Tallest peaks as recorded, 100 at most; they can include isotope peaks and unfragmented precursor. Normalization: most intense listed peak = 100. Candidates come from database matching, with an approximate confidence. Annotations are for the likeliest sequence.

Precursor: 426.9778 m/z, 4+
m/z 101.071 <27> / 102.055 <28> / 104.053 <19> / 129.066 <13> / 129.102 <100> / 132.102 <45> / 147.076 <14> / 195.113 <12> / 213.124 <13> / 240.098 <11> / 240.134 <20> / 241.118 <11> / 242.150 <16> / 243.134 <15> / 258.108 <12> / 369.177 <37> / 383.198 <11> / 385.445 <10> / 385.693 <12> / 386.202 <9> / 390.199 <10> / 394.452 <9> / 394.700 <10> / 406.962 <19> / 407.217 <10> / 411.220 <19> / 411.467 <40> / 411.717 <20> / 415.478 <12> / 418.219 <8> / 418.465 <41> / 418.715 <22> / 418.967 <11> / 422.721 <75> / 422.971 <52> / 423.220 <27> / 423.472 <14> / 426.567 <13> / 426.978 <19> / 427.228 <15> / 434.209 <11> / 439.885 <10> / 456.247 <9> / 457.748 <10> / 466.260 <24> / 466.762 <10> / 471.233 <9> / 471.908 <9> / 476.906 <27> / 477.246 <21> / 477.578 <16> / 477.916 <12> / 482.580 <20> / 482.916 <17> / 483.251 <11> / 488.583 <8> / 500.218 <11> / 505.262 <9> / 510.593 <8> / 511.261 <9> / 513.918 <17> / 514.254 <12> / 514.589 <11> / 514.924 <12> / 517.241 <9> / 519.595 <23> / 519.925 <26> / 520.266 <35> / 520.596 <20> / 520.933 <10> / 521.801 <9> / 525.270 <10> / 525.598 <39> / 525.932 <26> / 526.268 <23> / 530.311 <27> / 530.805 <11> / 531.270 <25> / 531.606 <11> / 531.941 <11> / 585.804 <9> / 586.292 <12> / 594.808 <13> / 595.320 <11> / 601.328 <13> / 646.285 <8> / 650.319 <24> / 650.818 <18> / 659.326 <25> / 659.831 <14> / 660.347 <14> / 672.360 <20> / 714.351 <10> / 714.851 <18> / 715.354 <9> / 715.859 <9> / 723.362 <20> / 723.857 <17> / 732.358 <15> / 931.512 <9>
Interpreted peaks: y1 = 132.10, y8 = 931.51, y8^2 = 466.26, y9^2 = 530.31, y11^2 = 660.35, b3 = 386.20, b4 = 517.24, b5 = 646.29, b11^2 = 659.33, b11^3 = 439.89, b12^2 = 723.36, b12^3 = 482.58, b13^3 = 525.27, y2-H2O = 242.15, y2-NH3 = 243.13, y8-NH3^2 = 457.75, y9-NH3^2 = 521.80, b2-H2O = 240.13, b2-NH3 = 241.12, b3-NH3 = 369.18, b4-NH3 = 500.22, b8-H2O^2 = 471.23, b11-H2O^2 = 650.32, b12-NH3^2 = 714.85, precursor-NH3^4 = 422.72, precursor^4 = 426.98, Imm-Q = 101.07, Imm-E = 102.06, Imm-M = 104.05, precursor-NH3^4 isotope = 422.97, precursor-NH3^4 2nd isotope = 423.22, precursor-NH3^4 3rd isotope = 423.47, precursor^4 isotope = 427.23, y8^2 isotope = 466.76, b12^3 isotope = 482.92, b12^3 2nd isotope = 483.25, b11-H2O^2 isotope = 650.82, b11^2 isotope = 659.83, b12-NH3^2 isotope = 715.35, b12-NH3^2 2nd isotope = 715.86
Call: KEQMEKANARMKQL
Confidence: 99%
Mass error: +0.6 ppm; Intensity explained: 43%; Cleavages seen: 7 of 13; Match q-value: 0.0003; From protein: Myosin-10 (MYH10, P35580); Location: 1869-1882; Taxon: Homo sapiens; Order taken from the database: K1-Q3, A7-M11

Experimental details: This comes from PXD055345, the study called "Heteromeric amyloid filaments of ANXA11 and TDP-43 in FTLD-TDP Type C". Origin (species): Homo sapiens. Conditions of this sample: material: prefrontal cortex, sarkosyl-insoluble filament extract; clinical group: FTLD-TDP type C; extract: sarkosyl-insoluble, chymotrypsin digest; fraction: 3. Cleavage enzyme: chymotrypsin. Precursors were fragmented using HCD; instrument: Q Exactive Plus.